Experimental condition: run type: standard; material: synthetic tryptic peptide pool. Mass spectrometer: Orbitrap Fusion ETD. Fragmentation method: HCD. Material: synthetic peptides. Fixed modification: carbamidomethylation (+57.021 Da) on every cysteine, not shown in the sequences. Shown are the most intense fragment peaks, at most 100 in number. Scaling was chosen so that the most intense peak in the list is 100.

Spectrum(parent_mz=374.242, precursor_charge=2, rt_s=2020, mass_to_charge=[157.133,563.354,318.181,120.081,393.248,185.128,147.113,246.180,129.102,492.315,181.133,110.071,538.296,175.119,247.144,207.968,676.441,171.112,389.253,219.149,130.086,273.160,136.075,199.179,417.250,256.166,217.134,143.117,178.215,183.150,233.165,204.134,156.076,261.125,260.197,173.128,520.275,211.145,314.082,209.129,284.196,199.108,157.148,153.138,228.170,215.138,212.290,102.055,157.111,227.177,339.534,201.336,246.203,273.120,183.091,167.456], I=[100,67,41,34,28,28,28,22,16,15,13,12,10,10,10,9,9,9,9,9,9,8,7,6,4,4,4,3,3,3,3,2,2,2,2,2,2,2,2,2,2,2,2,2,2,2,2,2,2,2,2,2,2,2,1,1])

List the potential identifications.
ALAVFVK
Confidence: firm, 99%

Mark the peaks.
147.113 (y1), 246.180 (y2), 393.248 (y3), 492.315 (y4), 563.354 (y5), 676.441 (y6), 185.128 (b2), 256.166 (b3), 129.102 (y1-H2O), 130.086 (y1-NH3), 157.133 (a2), 228.170 (a3), 143.117 (int. AV-CO), 171.112 (int. AV), 219.149 (int. VF-CO), 247.144 (int. VF), 284.196 (int. LAV), 318.181 (int. AVF), 417.250 (int. AVFV), 120.081 (immonium F)

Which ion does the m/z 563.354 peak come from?
For m/z 563.354, the assignment is y5: the last 5 residues (AVFVK), charge 1+.

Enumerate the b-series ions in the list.
b2 and b3.